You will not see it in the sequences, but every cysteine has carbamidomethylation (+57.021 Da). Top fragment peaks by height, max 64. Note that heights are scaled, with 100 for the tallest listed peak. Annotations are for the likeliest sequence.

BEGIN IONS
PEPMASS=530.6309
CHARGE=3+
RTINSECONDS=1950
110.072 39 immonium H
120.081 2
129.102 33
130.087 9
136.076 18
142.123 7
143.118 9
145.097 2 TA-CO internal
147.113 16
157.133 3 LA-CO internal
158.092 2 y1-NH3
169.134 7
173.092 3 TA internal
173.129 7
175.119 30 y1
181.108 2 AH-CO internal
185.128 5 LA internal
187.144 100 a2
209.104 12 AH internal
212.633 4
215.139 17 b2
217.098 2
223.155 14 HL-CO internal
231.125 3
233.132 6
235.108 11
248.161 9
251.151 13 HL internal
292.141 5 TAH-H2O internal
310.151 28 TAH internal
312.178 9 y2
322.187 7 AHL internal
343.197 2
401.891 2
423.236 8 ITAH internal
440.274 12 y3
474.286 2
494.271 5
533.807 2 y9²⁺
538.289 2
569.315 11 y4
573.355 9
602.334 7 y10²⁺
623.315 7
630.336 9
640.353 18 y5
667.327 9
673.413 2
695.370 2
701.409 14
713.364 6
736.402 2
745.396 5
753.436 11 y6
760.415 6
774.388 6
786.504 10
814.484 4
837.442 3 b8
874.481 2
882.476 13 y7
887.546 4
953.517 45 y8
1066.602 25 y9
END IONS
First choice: TITAHLAELAEKHR, probability 99%
Calculated monoisotopic mass: 1588.8685 Da | Cleavages seen: 11 of 13 | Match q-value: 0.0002 | Measured neutral mass: 1588.871 Da | Residues the ladder does not order: T1-I2, T3-A4

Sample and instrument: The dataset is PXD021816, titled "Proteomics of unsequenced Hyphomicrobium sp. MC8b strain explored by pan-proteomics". Organism: Hyphomicrobium sp. MC8b. Experimental condition: strain: MC8b; material: cells; medium: mineral minimal medium; time: exponential phase; genome: PRJEB40967. Proteins were cut into peptides with trypsin. The data come from Q Exactive HF.